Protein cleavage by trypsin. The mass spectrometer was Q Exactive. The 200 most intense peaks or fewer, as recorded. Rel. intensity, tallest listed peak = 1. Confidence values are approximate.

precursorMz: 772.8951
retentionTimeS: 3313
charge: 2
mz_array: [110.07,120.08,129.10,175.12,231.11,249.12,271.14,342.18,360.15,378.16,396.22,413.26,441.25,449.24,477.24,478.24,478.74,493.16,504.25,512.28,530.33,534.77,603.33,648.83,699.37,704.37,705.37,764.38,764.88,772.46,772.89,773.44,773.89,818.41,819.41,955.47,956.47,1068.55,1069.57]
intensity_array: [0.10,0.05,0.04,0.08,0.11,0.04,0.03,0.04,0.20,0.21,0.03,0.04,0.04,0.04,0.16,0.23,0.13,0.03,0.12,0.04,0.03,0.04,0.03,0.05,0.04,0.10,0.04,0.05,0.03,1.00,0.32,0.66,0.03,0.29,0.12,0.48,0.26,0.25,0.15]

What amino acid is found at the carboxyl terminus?
R = arginine.

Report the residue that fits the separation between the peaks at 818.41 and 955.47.
The distance between the peaks is 137.06, which fits the residue mass of histidine (H), 137.06.

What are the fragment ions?
175.12 y1 +R, 504.25 y5, 603.33 y6 +V, 704.37 y7 +T, 818.41 y8 +N, 955.47 y9 +H, 478.24 y9(2+), 1068.55 y10 +I, 534.77 y10(2+), 648.83 y12(2+) +EV, 699.37 y13(2+) +T, 249.12 b2 +FT, 378.16 b3 +E, 477.24 b4 +V, 231.11 b2-H2O, 360.15 b3-H2O, 449.24 a4, 764.38 parent-NH3(2+), 772.89 parent(2+), 110.07 imm H, 120.08 imm F, 478.74 y9(2+) M+1, 705.37 y7 M+1, 764.88 parent-NH3(2+) M+1, 956.47 y9 M+1

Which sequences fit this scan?
FTEVIHNTVSQGGR
Confidence: 0.99

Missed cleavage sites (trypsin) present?
No, none.

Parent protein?
Cleavage and polyadenylation specificity factor (SHCRBa_261_M16_R_400, A0A059Q140, Saccharum hybrid), residues 239 to 252.

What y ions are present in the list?
y1, y5, y6, y7, y8, y9, y10, y12 and y13.

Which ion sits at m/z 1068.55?
What appears at m/z 1068.55 is y10, namely the last 10 residues (IHNTVSQGGR), charge 1+.